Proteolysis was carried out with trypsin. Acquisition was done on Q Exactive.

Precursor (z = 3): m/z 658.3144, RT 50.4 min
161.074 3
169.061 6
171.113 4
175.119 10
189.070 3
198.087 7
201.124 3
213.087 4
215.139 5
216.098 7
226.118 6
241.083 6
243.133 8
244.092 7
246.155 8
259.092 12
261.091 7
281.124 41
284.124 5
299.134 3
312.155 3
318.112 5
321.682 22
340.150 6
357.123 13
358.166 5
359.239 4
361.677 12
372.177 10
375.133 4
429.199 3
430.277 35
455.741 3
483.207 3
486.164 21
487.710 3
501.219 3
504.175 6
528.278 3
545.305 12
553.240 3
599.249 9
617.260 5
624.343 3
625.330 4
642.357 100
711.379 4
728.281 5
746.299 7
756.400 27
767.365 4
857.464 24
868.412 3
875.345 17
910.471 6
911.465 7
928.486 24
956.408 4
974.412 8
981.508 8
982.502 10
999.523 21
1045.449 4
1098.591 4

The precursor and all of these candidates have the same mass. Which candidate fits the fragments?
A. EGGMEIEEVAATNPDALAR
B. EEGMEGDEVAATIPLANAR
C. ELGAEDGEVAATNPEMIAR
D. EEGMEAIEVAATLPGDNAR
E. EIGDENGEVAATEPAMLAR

A, EGGMEIEEVAATNPDALAR. Matched b and y ions: 19 for A, 3 for B, 4 for C, 3 for D and 4 for E.

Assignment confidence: high, 99%
Fragment assignments: 161.074 = int GM-CO; 169.061 = b2-H2O; 171.113 = int VA; 175.119 = y1; 189.070 = int GM; 213.087 = int PD; 215.139 = int EI-CO; 216.098 = a3; 241.083 = int EE-H2O; 243.133 = int EI; 244.092 = b3; 246.155 = y2; 259.092 = int EE; 261.091 = int ME; 284.124 = int PDA; 318.112 = int GME; 321.682 = y6++; 357.123 = b4-H2O; 359.239 = y3; 372.177 = int EIE; 375.133 = b4; 429.199 = int EEVA; 430.277 = y4; 455.741 = y9-H2O++; 486.164 = b5-H2O; 501.219 = int EIEE; 504.175 = b5; 528.278 = y5-NH3; 545.305 = y5; 599.249 = b6-H2O; 617.260 = b6; 624.343 = y6-H2O; 625.330 = y6-NH3; 642.357 = y6; 746.299 = b7; 756.400 = y7; 875.345 = b8; 910.471 = y9-H2O; 911.465 = y9-NH3; 928.486 = y9; 956.408 = b9-H2O; 974.412 = b9; 981.508 = y10-H2O; 982.502 = y10-NH3; 999.523 = y10; 1045.449 = b10; 1098.591 = y11